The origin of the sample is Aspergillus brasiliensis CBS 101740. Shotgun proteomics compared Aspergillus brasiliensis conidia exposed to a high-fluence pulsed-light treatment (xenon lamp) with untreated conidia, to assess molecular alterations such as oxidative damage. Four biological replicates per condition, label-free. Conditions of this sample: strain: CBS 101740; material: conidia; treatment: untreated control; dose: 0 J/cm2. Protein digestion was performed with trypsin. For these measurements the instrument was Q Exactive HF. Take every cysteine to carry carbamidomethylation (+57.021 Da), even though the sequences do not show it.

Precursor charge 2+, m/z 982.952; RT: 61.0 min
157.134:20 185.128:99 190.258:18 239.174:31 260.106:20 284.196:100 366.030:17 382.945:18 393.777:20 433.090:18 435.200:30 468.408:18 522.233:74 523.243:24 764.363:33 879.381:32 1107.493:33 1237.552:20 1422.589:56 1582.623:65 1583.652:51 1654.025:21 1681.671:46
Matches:
  ALVVCGEEDLDEISCAGK - 99%
Molecular formula: C80H133N21O32S2; Matched intensity: 70%; Cleavages seen: 9 of 17; Protein: Glycosyl transferase family 3 domain-containing protein (ASPBRDRAFT_193474, A0A1L9UT23); Residues: 254-271; Protein's organism: Aspergillus brasiliensis; Observed mass: 1963.889 Da; Order taken from the database: A1-L2, G6-E8, D9-L10, E12-I13, C15-K18
Annotation:
m/z 284.20: b3
m/z 185.13: b2
m/z 522.23: y5
m/z 1582.62: y14
m/z 1422.59: y13
m/z 1681.67: y15
m/z 764.36: y7
m/z 1107.49: y10
m/z 879.38: y8
m/z 435.20: y4
m/z 260.11: VC internal
m/z 157.13: a2